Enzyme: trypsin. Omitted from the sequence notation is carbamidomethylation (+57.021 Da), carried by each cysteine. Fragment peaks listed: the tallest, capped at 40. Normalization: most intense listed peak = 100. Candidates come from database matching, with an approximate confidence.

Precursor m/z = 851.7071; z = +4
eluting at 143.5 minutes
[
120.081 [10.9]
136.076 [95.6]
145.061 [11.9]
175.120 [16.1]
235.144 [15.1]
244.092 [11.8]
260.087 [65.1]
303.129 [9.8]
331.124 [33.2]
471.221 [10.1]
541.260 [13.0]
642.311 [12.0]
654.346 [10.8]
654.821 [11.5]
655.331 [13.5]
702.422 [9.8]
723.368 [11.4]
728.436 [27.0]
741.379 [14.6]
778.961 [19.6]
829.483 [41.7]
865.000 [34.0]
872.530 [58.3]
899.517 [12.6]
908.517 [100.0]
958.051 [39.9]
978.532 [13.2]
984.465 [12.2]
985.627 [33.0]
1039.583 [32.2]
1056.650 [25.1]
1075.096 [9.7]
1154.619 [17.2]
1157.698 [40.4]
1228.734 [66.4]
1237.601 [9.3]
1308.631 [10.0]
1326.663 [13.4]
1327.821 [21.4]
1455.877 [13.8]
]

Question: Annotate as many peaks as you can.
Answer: 175.12 [y1], 702.42 [y6], 872.53 [y8], 985.63 [y9], 1056.65 [y10], 1157.70 [y11], 1228.73 [y12], 1327.82 [y13], 1455.88 [y15], 728.44 [y15(2+)], 778.96 [y16(2+)], 829.48 [y17(2+)], 865.00 [y18(2+)], 908.52 [y19(2+)], 958.05 [y20(2+)], 1039.58 [y21(2+)], 1075.10 [y22(2+)], 145.06 [b2], 260.09 [b3], 331.12 [b4], 541.26 [b6], 642.31 [b7], 741.38 [b8], 984.47 [b10], 1326.66 [b14], 899.52 [y19-18(2+)], 723.37 [b8-18], 1237.60 [b13-18], 1308.63 [b14-18], 303.13 [a4], 244.09 [int. NE], 654.35 [int. PLTVNE], 136.08 [Imm-Y]

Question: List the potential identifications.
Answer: SGDAPLTVNELGTAYVSATTGAVATALGLNALTKR
Estimated confidence: secure
Runners-up: n/a

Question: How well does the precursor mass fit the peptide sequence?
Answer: Calculated m/z: 851.7071; error: 0.0 ppm.

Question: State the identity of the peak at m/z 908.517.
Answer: Assignment for m/z 908.517: y19(2+), i.e. the last 19 residues (SATTGAVATALGLNALTKR), charge 2+.

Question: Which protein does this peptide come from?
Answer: Sideroflexin-1 (Sfxn1, Q99JR1), residues 137 to 171.

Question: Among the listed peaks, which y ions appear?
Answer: y1, y6, y8, y9, y10, y11, y12, y13, y15, y16, y17, y18, y19, y20, y21 and y22.